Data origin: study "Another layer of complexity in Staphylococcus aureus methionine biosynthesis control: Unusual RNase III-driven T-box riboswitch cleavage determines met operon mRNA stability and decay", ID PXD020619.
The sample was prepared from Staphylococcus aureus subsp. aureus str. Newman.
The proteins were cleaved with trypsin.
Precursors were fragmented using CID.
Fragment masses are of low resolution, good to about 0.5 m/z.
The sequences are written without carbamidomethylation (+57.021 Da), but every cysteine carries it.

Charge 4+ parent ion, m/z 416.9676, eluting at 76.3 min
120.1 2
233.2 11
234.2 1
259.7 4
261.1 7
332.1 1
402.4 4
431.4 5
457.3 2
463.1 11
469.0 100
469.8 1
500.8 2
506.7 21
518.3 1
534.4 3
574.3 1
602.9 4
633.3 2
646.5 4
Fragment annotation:
259.7: y5++
633.3: y6+ +D
534.4: y10++
646.5: y12++ +SH
431.4: y12+++
469.0: y13+++ +L
506.7: y14+++ +L
261.1: b2+ +FL
463.1: y13-H2O+++
233.2: a2+
Best candidate: FLLSHGFVMDGEGKK
How sure: 99%
PTMs: none
Chemical formula: C76H117N19O21S
Monoisotopic mass: 1663.8392 Da
Species: Staphylococcus aureus